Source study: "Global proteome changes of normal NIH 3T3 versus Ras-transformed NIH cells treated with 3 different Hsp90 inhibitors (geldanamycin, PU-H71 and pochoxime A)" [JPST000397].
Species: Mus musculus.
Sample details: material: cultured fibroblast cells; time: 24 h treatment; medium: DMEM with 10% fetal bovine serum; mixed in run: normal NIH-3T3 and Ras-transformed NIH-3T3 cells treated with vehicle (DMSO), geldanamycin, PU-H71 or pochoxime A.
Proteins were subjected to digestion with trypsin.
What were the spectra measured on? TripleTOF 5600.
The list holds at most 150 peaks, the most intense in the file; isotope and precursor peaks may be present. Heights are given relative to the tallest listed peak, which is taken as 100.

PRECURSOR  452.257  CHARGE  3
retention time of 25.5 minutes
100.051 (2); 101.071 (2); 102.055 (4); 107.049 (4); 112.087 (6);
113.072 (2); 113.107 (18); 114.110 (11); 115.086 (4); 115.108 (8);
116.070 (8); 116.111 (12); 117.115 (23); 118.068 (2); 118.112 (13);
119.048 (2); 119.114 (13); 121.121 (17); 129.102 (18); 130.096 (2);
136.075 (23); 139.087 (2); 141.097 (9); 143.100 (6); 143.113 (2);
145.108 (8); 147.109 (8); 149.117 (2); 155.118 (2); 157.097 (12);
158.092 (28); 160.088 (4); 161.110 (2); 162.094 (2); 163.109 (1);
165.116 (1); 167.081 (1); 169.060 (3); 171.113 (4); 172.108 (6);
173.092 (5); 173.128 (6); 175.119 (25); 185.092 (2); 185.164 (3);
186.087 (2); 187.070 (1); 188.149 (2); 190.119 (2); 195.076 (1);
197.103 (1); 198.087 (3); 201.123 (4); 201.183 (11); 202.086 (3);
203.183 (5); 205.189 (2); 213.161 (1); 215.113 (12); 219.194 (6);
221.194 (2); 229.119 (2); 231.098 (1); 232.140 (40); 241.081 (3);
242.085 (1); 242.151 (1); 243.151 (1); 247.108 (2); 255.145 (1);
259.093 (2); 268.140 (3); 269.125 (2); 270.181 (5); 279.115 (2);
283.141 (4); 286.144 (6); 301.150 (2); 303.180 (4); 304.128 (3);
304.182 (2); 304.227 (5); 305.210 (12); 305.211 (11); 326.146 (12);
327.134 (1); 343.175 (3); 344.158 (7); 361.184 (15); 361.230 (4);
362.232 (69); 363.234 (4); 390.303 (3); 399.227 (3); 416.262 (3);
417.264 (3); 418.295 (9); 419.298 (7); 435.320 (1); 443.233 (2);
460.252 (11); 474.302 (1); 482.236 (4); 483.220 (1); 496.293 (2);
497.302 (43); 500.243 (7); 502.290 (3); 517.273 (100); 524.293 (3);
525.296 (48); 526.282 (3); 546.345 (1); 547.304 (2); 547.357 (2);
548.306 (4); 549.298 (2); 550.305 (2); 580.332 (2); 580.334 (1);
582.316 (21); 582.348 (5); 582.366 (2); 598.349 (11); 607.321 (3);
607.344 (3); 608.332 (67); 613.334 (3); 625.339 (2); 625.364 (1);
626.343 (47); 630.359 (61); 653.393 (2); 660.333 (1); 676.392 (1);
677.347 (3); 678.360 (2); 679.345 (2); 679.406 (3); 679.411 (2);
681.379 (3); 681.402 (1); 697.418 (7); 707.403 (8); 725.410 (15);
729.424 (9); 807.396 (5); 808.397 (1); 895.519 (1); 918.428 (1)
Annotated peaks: 102.055 = E immonium; 112.087 = R-NH3 immonium; 113.107 = reporter ion; 114.110 = reporter ion; 115.108 = reporter ion; 116.111 = reporter ion; 117.115 = reporter ion; 118.112 = reporter ion; 119.114 = reporter ion; 121.121 = reporter ion; 129.102 = int GV-CO; 136.075 = Y immonium; 157.097 = int GV; 158.092 = y1-NH3; 169.060 = int EG-H2O; 171.113 = int LG; 173.128 = int TV-CO; 175.119 = y1; 185.164 = int VL-CO; 187.070 = int EG; 201.123 = int TV; 213.161 = int VL; 215.113 = y2-NH3; 229.119 = int VE; 232.140 = y2; 270.181 = int VLG; 305.211 = whole tag; 343.175 = y3-H2O; 344.158 = y3-NH3; 361.184 = y3; 362.232 = b1; 363.234 = b1 M+1; 460.252 = y4; 497.302 = a2; 500.243 = y5-NH3; 517.273 = y5; 525.296 = b2; 598.349 = a3; 608.332 = b3-H2O; 613.334 = y6-NH3; 626.343 = b3; 630.359 = y6; 697.418 = a4; 707.403 = b4-H2O; 725.410 = b4; 729.424 = y7; 895.519 = b6
Matches: {"[iTRAQ8plex]-GYTVLGVEGR": "99%"}
Modifications: an iTRAQ 8-plex tag on the N-terminus | Chemical formula: C53[13C]7H99N16[15N]O18 | Matched intensity: 72% | Taxon: Mus musculus | Observed mass: 1353.749 Da | Residues the ladder does not order: none